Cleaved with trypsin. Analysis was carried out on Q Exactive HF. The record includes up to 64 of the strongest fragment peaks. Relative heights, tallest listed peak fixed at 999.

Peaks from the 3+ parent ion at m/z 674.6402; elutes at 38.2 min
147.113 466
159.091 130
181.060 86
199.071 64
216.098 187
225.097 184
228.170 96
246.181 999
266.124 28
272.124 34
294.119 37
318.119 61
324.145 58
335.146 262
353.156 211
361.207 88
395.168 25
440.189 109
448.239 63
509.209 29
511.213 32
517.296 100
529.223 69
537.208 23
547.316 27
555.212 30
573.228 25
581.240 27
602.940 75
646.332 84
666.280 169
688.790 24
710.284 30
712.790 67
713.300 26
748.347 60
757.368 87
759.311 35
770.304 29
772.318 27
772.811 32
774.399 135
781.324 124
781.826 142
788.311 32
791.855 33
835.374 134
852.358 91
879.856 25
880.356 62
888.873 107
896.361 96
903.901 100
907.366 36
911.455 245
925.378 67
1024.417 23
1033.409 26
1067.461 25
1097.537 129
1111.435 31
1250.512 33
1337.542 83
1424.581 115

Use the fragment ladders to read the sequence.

The precursor appears at m/z 674.6402 with charge 3+; its neutral mass is 2020.899 Da.

y-ion ladder, read starting at the C-terminus, from H2O plus a proton (19.018):
y1 147.113: +128.095 = K
y2 246.181: +99.068 = V
y3 361.207: +115.026 = D
y 517.296: +156.089 = a gap, perhaps R, or G + V
y 646.332: +129.036 = E
y 774.399: +128.067 = Q
y 911.455: +137.056 = H
y 1097.537: +186.082 = W
Intact peptide (MH+) less the final y ion: 924.37 = an unread stretch

b ions, from the N-terminus, starting at a proton (1.007):
b2 216.098: +215.091 = a gap, perhaps N + T, or Q + S
b3 353.156: +137.058 = H
b4 440.189: +87.033 = S
b 788.311: +348.122 = an unread stretch
b 925.378: +137.067 = H

The steps fix [215.091]HS[348.122]HWHQE[156.089]DVK, where a mass stands for residues that they leave open.

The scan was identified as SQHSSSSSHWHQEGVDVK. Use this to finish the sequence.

Gap 215.091 -> SQ (215.091)
Gap 348.122 -> SSSS (348.128)
Gap 156.089 -> GV (156.090)
The peptide's calculated mass is 2020.899 Da.

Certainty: very strong, 99%
Peak labels: 147.113 -> y1, 246.181 -> y2, 361.207 -> y3, 517.296 -> y5, 646.332 -> y6, 774.399 -> y7, 911.455 -> y8, 1097.537 -> y9, 748.347 -> y13^2, 791.855 -> y14^2, 835.374 -> y15^2, 903.901 -> y16^2, 602.940 -> y16^3, 216.098 -> b2, 353.156 -> b3, 440.189 -> b4, 788.311 -> b8, 925.378 -> b9, 1111.435 -> b10, 688.790 -> b12^2, 781.826 -> b14^2, 888.873 -> b16^2, 228.170 -> y2-H2O, 757.368 -> y7-NH3, 199.071 -> b2-NH3, 335.146 -> b3-H2O, 509.209 -> b5-H2O, 770.304 -> b8-H2O, 907.366 -> b9-H2O, 772.811 -> b14-H2O^2, 879.856 -> b16-H2O^2, 880.356 -> b16-NH3^2, 225.097 -> int HS, 266.124 -> int QH, 272.124 -> int GVD, 324.145 -> int HW, 395.168 -> int HQE, 159.091 -> immonium W